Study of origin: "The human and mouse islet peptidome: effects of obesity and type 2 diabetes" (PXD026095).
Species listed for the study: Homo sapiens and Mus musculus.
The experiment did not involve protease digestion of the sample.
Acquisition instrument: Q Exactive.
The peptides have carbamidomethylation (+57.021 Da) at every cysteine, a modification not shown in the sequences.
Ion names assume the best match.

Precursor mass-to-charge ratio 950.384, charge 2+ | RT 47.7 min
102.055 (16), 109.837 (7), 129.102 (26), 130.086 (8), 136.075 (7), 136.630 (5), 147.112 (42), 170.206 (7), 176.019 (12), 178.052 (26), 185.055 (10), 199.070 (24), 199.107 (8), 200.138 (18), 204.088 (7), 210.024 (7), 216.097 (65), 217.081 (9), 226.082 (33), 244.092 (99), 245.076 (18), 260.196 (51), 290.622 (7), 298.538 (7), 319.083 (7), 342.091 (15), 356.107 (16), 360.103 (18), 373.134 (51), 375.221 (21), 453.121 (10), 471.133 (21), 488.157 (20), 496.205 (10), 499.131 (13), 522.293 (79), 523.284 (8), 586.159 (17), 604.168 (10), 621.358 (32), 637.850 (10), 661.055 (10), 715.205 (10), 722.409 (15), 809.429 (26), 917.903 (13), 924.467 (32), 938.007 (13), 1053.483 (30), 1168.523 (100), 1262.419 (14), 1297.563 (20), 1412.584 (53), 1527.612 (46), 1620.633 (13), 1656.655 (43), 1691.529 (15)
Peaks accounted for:
147.112 y1
260.196 y2
375.221 y3
522.293 y4
621.358 y5
722.409 y6
809.429 y7
924.467 y8
1053.483 y9
1168.523 y10
1297.563 y11
1412.584 y12
1527.612 y13
1656.655 y14
244.092 b2
373.134 b3
488.157 b4
129.102 y1-18
130.086 y1-17
226.082 b2-18
356.107 b3-17
471.133 b4-17
586.159 b5-17
715.205 b6-17
216.097 a2
217.081 internal-ED-28
245.076 internal-ED
342.091 internal-EDD-18
360.103 internal-EDD
102.055 Imm-E
Best candidate: NEEDDEDEDSTVFDIK
Assignment confidence: 99%
Modifications: none
Intensity explained: 78%
Bond coverage: 14 of 15
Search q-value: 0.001
Stretches of unproven order: N1-E2